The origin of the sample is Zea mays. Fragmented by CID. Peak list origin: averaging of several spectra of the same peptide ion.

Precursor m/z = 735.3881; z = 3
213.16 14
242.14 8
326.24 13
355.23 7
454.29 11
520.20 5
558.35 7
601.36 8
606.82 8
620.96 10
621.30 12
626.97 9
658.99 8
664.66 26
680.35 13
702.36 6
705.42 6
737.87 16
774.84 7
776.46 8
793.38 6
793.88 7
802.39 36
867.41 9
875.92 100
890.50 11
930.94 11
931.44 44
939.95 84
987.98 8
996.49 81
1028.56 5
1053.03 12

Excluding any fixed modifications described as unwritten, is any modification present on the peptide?
Negative.

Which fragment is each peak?
y5 (558.35), y6 +F (705.42), y7 +A (776.46), y8 +N (890.50), y11^2 +ANH (606.82), y12^2 +F (680.35), y13^2 +D (737.87), y14^2 +E (802.39), y15^2 +F (875.92), y16^2 +Q (939.95), y16^3 (626.97), y17^2 +I (996.49), y17^3 (664.66), y18^2 +L (1053.03), y18^3 (702.36), b2 +VL (213.16), b3 +I (326.24), b4 +Q (454.29), b5 +F (601.36), y14-18^2 (793.38), y14-17^2 (793.88), y15-17^2 (867.41), y16-18^2 (930.94), y16-17^2 (931.44), y17-17^2 (987.98), internal IQ (242.14), internal LIQ (355.23), internal QFED (520.20)

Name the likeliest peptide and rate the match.
VLIQFEDFANHNAFNLLAK (near certain, 99%)